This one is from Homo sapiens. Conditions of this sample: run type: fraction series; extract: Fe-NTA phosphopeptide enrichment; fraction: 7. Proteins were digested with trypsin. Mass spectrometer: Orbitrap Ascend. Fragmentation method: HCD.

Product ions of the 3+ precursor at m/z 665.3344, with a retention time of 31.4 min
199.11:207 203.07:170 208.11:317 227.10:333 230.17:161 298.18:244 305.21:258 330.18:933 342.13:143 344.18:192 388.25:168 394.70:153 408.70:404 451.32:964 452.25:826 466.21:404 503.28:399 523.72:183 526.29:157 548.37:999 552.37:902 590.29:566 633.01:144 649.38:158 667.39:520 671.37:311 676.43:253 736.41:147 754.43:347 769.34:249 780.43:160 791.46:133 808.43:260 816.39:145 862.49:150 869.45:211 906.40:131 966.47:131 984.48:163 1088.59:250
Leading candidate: [+304.2071]-ES[+79.9663]PAHPEADGAPK[+304.2071], confident, 99%
Monoisotopic mass: 1992.9803 Da
Precursor mass error: +0.5 ppm
Matched intensity: 34%
Bonds covered: 7 of 12
Protein: A-kinase anchor protein 17A (AKAP17A, Q02040)
Species: Homo sapiens
Neutral mass: 1992.981 Da
Residues whose order the peaks leave open: E1-A4, P6-E7, G10-A11
Fragment assignments: 548.37 [y2], 451.32 [y1], 503.28 [b2-H3PO4], 671.37 [b4-H3PO4], 808.43 [b5-H3PO4], 305.21 [whole tag], 676.43 [y4], 1088.59 [y8], 769.34 [b4], 862.49 [y6], 791.46 [y5], 906.40 [b5]